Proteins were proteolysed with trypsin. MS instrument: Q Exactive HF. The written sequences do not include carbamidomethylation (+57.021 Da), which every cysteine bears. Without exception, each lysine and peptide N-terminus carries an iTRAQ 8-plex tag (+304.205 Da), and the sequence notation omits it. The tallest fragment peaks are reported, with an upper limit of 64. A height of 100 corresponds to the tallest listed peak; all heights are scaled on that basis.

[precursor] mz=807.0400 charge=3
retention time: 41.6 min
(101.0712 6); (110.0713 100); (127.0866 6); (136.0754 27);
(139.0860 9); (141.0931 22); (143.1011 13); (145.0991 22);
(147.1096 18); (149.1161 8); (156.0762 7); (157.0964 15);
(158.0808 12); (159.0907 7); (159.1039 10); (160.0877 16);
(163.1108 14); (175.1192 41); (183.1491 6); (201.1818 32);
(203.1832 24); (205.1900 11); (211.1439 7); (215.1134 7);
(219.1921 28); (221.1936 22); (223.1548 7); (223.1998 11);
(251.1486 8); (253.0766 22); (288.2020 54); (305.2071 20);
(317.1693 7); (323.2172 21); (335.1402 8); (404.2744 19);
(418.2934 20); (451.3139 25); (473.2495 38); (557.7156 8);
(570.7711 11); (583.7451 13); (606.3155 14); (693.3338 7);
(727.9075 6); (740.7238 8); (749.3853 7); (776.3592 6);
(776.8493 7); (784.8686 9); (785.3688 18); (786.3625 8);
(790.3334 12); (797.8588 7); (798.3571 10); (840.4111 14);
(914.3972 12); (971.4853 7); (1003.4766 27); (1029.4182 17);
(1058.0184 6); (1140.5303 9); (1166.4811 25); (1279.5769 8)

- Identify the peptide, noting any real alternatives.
  WDSFYHIHDESCYTVR
Confidence: 99%

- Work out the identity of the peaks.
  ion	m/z
y1	175.1192
y6	785.3688
y7	914.3972
y8	1029.4182
y9	1166.4811
y9++	583.7451
y10	1279.5769
y12++	790.3334
b2	606.3155
b4	840.4111
b5	1003.4766
b6	1140.5303
b6++	570.7711
H immonium	110.0713
Y immonium	136.0754
W immonium	159.0907

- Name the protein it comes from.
  Antiviral protein (C7M84_010374, A0A423T459), residues 146 to 161; it is shared, with other genes numbering 1.

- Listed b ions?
  b2, b4, b5 and b6.